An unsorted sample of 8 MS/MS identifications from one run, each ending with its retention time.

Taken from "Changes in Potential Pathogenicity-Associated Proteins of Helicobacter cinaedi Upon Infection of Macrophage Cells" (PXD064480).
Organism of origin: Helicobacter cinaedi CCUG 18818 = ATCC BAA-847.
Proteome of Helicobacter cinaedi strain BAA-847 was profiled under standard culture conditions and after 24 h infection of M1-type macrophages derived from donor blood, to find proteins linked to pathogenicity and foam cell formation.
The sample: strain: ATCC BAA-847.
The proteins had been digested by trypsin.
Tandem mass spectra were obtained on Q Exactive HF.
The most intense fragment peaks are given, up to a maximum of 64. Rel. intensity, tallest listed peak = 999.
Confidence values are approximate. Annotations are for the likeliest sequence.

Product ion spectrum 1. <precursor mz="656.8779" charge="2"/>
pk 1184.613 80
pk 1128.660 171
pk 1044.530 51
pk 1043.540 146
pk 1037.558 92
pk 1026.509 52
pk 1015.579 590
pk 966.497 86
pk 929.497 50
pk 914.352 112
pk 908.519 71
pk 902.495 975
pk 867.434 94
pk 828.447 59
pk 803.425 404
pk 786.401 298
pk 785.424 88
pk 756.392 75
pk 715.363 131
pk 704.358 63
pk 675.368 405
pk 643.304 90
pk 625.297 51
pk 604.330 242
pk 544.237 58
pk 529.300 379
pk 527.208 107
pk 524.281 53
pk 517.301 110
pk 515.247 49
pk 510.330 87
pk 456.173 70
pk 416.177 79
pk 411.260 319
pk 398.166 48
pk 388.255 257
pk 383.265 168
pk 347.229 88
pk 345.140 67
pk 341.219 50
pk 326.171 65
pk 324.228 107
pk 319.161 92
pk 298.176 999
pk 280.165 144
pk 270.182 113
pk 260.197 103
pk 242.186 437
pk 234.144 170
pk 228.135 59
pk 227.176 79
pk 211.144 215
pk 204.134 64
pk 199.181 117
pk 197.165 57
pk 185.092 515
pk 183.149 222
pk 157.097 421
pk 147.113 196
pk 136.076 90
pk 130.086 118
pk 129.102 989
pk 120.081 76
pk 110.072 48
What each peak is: y1 = 147.113; y2 = 260.197; y4 = 388.255; y5 = 517.301; y6 = 604.330; y7 = 675.368; y8 = 803.425; y9 = 902.495; y10 = 1015.579; y11 = 1128.660; b2 = 185.092; b3 = 298.176; b4 = 411.260; b5 = 510.330; y1-H2O = 129.102; y1-NH3 = 130.086; y2-H2O = 242.186; y8-NH3 = 786.401; b3-H2O = 280.165; a2 = 157.097; a3 = 270.182; a4 = 383.265; internal PI-CO = 183.149; internal II-CO = 199.181; internal PI = 211.144; internal II = 227.176; internal VQ = 228.135; internal PII = 324.228; internal IVQ = 341.219; internal ASEG = 345.140; internal QASE = 416.177
Possible identities:
  SPIIVQASEGAIK (confidence 99%)
Apparently also in the isolation window: KFEGEIYVLSK, charge 2, m/z 656.86; its peaks: y2 = 234.144; y3 = 347.229; b6 = 704.358; b8 = 966.497; y9 = 1037.558; y10 = 1184.613
tR = 73.4 min

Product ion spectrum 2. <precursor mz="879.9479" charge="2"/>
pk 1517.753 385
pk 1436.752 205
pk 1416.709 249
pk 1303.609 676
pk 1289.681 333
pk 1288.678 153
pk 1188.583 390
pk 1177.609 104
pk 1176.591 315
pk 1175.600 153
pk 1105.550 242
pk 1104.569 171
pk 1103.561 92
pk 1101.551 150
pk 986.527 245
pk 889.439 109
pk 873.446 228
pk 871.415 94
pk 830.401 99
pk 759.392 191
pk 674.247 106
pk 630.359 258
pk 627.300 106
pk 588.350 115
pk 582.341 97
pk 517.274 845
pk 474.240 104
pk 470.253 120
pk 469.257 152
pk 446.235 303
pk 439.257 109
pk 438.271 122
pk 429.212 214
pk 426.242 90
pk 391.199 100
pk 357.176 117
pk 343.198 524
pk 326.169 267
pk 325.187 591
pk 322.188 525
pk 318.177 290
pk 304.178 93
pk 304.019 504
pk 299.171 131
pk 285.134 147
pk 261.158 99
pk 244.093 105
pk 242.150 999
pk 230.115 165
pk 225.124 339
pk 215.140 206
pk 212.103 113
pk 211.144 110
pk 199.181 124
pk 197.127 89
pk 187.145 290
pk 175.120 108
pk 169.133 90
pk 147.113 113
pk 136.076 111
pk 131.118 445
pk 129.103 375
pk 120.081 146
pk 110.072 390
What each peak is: y1 = 147.113; y2 = 261.158; y3 = 318.177; y4 = 446.235; y5 = 517.274; y6 = 630.359; y7 = 759.392; y8 = 873.446; y9 = 986.527; y10 = 1101.551; y11 = 1188.583; y12 = 1303.609; y13 = 1416.709; y14 = 1517.753; b2 = 242.150; b3 = 343.198; y1-H2O = 129.103; y4-NH3 = 429.212; b2-NH3 = 225.124; b3-H2O = 325.187; b3-NH3 = 326.169; b4-H2O = 438.271; b4-NH3 = 439.257; internal TI-CO = 187.145; internal TI-H2O = 197.127; internal QT-H2O = 212.103; internal TI = 215.140; internal QT = 230.115; internal NE = 244.093; internal LNE = 357.176
Possible identities:
  IQTIDSDLNEIAQGNK (confidence 99%)
tR = 88.9 min

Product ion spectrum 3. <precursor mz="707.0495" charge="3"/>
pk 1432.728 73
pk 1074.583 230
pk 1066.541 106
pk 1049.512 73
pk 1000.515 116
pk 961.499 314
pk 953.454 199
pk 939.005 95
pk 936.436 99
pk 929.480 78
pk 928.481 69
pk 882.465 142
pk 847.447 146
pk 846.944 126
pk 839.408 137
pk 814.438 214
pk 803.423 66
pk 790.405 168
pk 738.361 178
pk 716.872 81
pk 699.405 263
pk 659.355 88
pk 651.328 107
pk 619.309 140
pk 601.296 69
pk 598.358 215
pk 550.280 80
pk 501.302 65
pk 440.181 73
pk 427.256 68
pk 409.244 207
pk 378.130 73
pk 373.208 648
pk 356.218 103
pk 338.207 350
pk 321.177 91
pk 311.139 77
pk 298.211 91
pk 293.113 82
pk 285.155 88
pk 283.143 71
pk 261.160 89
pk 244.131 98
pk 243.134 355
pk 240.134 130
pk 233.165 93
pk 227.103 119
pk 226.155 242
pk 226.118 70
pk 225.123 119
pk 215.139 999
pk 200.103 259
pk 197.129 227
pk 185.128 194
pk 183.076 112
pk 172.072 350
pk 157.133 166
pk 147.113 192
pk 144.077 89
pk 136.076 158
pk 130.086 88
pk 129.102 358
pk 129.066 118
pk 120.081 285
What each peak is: y1 = 147.113; y3 = 373.208; y4 = 501.302; y5 = 598.358; y6 = 699.405; y7 = 814.438; y8 = 961.499; y9 = 1074.583; y11 2+ = 659.355; y12 = 1432.728; y12 2+ = 716.872; y13 2+ = 790.405; y14 2+ = 846.944; y15 2+ = 882.465; y16 2+ = 939.005; b2 = 243.134; b3 = 356.218; b4 = 427.256; y1-H2O = 129.102; y1-NH3 = 130.086; b2-H2O = 225.123; b3-H2O = 338.207; b4-H2O = 409.244; a2 = 215.139; internal LA-CO = 157.133; internal LA = 185.128; internal PK = 226.155; internal PE = 227.103; internal LF-CO = 233.165; internal DK = 244.131; internal LF = 261.160; internal ILA = 298.211; internal FDD = 378.130; F immonium = 120.081; y14 2+ 13C = 847.447
Possible identities:
  EILALFDDKLFDTPKPEK (confidence 99%)
tR = 112.3 min

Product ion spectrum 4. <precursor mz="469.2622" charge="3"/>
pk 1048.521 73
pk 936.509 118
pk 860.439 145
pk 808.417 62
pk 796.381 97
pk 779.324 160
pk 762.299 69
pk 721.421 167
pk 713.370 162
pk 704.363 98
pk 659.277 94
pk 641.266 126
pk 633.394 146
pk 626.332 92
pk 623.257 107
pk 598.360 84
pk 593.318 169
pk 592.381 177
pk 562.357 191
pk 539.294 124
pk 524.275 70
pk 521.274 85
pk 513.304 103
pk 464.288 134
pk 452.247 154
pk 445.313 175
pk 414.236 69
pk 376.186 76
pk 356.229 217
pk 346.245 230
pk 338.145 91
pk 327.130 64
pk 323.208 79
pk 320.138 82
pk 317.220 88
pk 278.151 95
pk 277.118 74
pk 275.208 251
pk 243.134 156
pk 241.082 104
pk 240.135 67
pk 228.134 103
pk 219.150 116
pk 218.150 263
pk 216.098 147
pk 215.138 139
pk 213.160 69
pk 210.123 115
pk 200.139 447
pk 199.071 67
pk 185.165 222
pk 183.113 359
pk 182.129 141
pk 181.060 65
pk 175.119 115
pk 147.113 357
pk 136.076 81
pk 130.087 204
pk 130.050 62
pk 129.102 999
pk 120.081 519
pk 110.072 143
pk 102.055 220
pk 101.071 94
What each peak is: y1 = 147.113; y2 = 275.208; y3 = 346.245; y4 = 445.313; y5 = 592.381; y6 = 721.421; y8 = 936.509; b2 = 228.134; y1-H2O = 129.102; y1-NH3 = 130.087; y9-NH3 = 1048.521; y9-H2O 2+ = 524.275; b2-H2O = 210.123; b3-H2O = 323.208; b4-H2O = 452.247; b7-H2O = 796.381; a1 = 101.071; a2 = 200.139; internal EFV = 376.186; E immonium = 102.055; F immonium = 120.081
Possible identities:
  QVLESQEFVAKK (confidence 98%)
tR = 48.6 min

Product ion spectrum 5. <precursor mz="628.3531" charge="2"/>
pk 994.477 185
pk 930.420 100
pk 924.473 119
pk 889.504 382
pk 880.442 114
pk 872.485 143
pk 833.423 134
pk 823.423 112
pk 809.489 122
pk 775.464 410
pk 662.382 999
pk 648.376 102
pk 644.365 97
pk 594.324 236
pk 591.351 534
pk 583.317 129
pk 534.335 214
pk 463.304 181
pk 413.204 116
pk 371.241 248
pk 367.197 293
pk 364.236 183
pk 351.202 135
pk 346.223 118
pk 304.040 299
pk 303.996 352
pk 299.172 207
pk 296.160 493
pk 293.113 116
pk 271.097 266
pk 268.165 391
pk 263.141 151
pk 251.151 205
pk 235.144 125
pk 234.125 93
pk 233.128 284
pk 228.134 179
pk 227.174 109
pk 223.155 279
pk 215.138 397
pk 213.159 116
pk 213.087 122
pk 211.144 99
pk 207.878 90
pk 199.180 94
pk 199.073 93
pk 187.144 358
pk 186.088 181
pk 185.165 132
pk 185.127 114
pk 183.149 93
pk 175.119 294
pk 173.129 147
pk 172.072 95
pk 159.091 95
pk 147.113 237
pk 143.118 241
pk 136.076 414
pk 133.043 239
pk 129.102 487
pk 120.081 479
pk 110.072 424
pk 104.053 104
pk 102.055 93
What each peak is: y1 = 175.119; y5 = 591.351; y6 = 662.382; y7 = 775.464; y8 = 889.504; b3 = 296.160; b4 = 367.197; b6 = 594.324; y3-H2O = 371.241; y6-H2O = 644.365; y8-NH3 = 872.485; a3 = 268.165; internal IAN = 299.172
Possible identities:
  (pyro)-QAIANLATTTLR (confidence 99%)
tR = 108.1 min

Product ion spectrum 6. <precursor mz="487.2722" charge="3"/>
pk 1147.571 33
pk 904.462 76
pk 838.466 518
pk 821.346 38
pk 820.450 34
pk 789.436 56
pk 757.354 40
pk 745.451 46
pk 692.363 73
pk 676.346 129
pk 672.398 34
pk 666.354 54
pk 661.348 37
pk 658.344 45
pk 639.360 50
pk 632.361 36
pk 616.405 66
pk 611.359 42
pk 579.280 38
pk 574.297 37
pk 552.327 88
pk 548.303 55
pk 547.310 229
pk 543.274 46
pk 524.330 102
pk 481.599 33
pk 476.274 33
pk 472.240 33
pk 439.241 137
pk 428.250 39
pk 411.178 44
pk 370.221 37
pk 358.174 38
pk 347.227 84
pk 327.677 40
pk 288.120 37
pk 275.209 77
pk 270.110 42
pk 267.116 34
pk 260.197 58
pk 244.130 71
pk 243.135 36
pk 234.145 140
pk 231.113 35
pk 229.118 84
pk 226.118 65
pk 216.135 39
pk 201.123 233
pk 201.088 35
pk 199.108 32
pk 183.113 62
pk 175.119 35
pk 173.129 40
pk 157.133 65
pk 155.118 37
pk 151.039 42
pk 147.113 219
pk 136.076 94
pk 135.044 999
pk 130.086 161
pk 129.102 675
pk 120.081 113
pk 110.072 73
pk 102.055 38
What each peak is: y1 = 147.113; y2 = 234.145; y3 = 347.227; y4 = 476.274; y5 = 547.310; y6 = 676.346; y7 = 789.436; y8 = 904.462; y10 2+ = 574.297; y12 2+ = 666.354; b4 = 428.250; y1-H2O = 129.102; y1-NH3 = 130.086; y2-H2O = 216.135; y6-H2O = 658.344; b2-NH3 = 183.113; b6-NH3 2+ = 327.677; prec-NH3 3+ = 481.599; internal LDKD = 472.240; E immonium = 102.055
Possible identities:
  KALDKDIEAELSK (confidence 99%)
tR = 56.7 min

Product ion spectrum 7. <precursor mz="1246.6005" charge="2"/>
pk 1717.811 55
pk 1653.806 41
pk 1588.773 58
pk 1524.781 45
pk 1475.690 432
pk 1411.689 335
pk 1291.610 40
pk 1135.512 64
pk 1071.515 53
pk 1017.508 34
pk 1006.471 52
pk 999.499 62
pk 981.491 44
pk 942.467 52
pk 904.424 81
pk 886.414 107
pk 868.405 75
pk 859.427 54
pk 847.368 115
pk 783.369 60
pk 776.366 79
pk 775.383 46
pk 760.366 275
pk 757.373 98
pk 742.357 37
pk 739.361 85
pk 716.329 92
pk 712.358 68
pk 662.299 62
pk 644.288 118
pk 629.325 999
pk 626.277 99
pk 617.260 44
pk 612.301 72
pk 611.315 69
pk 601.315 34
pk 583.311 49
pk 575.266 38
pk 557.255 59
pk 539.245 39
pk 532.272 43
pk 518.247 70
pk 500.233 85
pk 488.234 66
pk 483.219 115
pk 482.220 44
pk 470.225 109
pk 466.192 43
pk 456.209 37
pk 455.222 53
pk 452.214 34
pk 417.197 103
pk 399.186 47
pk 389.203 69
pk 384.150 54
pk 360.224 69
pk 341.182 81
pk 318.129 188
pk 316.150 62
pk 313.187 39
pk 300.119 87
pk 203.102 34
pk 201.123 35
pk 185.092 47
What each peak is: y3 = 360.224; y5 = 532.272; y6 = 629.325; y7 = 760.366; y8 = 859.427; y9 = 1006.471; y10 = 1135.512; y12 = 1291.610; y14 = 1475.690; y15 = 1588.773; y16 = 1717.811; b2 = 203.102; b3 = 318.129; b4 = 417.197; b5 = 518.247; b6 = 575.266; b7 = 662.299; b8 = 775.383; b9 = 904.424; b10 = 1017.508; y6-H2O = 611.315; y6-NH3 = 612.301; y7-H2O = 742.357; y9-CH4SO = 942.467; y10-CH4SO = 1071.515; y14-CH4SO = 1411.689; y15-CH4SO = 1524.781; y16-CH4SO = 1653.806; b2-H2O = 185.092; b3-H2O = 300.119; b4-H2O = 399.186; b5-H2O = 500.233; b6-H2O = 557.255; b7-H2O = 644.288; b8-H2O = 757.373; b9-H2O = 886.414; b10-H2O = 999.499; a4 = 389.203; internal VT = 201.123; internal TDV = 316.150; internal PSGV = 341.182; internal PGDN = 384.150; internal PSGVE = 470.225; internal PGDNV = 483.219; internal PSGVEM(ox) = 617.260
Possible identities:
  TTDVTGSIELPSGVEM(ox)VMPGDNVK (confidence 99%)
tR = 111.6 min

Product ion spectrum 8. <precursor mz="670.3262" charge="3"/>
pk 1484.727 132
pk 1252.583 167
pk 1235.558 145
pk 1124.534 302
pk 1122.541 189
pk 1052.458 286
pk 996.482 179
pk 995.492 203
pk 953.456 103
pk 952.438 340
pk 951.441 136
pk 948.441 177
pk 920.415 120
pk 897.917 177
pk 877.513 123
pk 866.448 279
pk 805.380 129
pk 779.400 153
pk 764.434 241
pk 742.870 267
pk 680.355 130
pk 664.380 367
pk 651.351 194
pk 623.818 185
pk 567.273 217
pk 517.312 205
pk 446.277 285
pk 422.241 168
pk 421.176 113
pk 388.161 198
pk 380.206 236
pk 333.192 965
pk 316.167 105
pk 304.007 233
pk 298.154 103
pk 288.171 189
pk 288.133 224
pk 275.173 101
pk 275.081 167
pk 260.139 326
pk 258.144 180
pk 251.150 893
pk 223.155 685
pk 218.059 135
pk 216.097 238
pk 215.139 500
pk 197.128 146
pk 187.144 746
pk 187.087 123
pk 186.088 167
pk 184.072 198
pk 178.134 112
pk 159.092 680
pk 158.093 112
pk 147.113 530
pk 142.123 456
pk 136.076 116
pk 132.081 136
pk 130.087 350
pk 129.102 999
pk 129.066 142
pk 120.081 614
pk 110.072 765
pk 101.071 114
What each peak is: y1 = 147.113; y2 = 333.192; y3 = 446.277; y4 = 517.312; y5 = 664.380; y6 = 779.400; y7 = 866.448; y8 = 995.492; y9 = 1124.534; y10 = 1252.583; y13 2+ = 805.380; y15 2+ = 897.917; y16 2+ = 948.441; b2 = 215.139; y1-H2O = 129.102; y1-NH3 = 130.087; y2-NH3 = 316.167; y10-NH3 = 1235.558; b2-H2O = 197.128; b9-H2O = 996.482; a2 = 187.144; internal NA-CO = 158.093; internal NA = 186.088; internal TN = 216.097; Q immonium = 101.071; F immonium = 120.081; W immonium = 159.092
Possible identities:
  ITNANDKQEESDFALWK (confidence 99%)
tR = 77.5 min